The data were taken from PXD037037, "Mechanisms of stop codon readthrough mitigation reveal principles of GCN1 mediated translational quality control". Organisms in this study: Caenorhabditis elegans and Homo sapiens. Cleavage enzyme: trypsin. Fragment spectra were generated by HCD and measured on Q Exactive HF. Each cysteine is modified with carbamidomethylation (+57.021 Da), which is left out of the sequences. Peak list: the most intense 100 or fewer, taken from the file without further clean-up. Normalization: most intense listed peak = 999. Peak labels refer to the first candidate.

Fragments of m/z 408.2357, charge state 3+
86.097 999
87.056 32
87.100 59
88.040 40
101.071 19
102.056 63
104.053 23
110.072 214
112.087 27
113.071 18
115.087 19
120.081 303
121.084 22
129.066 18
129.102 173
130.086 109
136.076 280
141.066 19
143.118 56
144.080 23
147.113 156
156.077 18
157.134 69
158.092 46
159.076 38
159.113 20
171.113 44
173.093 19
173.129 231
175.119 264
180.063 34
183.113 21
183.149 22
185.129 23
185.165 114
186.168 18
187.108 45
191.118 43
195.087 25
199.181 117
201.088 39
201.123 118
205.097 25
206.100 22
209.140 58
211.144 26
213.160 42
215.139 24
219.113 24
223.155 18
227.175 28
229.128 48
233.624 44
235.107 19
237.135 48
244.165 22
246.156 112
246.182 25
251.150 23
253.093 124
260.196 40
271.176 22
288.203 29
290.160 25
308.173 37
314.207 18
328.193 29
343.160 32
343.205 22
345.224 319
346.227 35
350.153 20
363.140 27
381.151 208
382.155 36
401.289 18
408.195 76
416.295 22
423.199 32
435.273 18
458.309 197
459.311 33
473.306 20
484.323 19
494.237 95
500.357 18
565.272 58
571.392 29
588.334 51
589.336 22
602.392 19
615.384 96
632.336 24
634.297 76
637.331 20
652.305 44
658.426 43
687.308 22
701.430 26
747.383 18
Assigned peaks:
y1 +R 175.12
y2 +A 246.16
y3 +V 345.22
y4 +I 458.31
y5 +L 571.39
y6 +S 658.43
b2 +DH 253.09
b3 +Q 381.15
b4 +I 494.24
b5 +A 565.27
b6 +S 652.31
y1-17 158.09
y2-17 229.13
b3-18 363.14
b6-18 634.30
b7-18 747.38
a1 88.04
int AS-18 141.07
int VA-28 143.12
int IA-28 157.13
int AS 159.08
int VA 171.11
int SL-28 173.13
int SL-18 183.11
int IA 185.13
int IV-28 185.17
int LI-28 199.18
int SL 201.12
int IV 213.16
int LI 227.18
int SLI 314.21
immonium L/I 86.10
immonium Q 101.07
immonium H 110.07
immonium R-17 112.09
immonium L/I isotope 87.10
int IV-28 isotope 186.17
y3 isotope 346.23
b3 isotope 382.16
y4 isotope 459.31
Candidates, best first:
* DHQIASLIVAR (prob. 99%)
Modified residues: none
Theoretical neutral mass: 1221.6830 Da
Precursor mass error: +1.9 ppm
Explained intensity: 61%
Backbone bonds with an ion: 9 of 10
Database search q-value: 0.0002
From protein: ANK_REP_REGION domain-containing protein (CELE_F22G12.4, O45398)
Observed mass: 1221.685 Da
Order taken from the database: D1-H2